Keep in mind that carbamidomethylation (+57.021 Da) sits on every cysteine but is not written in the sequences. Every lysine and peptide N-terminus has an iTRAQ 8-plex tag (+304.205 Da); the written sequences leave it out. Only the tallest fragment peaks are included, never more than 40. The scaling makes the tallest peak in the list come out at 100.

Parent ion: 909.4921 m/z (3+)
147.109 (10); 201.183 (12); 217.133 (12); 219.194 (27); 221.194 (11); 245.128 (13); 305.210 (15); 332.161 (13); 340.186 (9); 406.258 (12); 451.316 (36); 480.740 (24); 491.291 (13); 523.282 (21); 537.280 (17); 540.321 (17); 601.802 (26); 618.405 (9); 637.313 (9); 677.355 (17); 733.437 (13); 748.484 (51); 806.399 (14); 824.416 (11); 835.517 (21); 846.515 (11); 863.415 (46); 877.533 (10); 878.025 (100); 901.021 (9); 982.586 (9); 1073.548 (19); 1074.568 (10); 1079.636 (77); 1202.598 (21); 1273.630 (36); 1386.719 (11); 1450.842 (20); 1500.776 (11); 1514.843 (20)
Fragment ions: y7 (1079.636), y4 (748.484), b5 (863.415), b9 (1273.630), y1 (451.316), y5 (835.517), b8 (1202.598), b7 (1073.548), y7^2 (540.321), b3 (677.355), intact tag (305.210), b4 (806.399), int(PFS) (332.161), b1 (491.291), int(FP) (245.128), int(FP-CO) (217.133), b10 (1386.719), y17-NH3^2 (1074.568), int(PIE) (340.186), y6 (982.586)
Best match: WADEGPIEAINFPFSPSLK, secure
Modified residues: only the fixed ones | Calculated mass: 2725.4577 Da | Bonds covered: 13 of 18 | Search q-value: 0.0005 | Species: Phaeodactylum tricornutum

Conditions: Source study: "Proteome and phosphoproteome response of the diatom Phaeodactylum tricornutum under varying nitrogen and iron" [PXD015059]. Taxon: Phaeodactylum tricornutum. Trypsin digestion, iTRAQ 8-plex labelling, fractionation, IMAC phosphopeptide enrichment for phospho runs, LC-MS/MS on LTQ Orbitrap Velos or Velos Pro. Cleavage enzyme: trypsin. The measurements were made on LTQ Orbitrap Velos.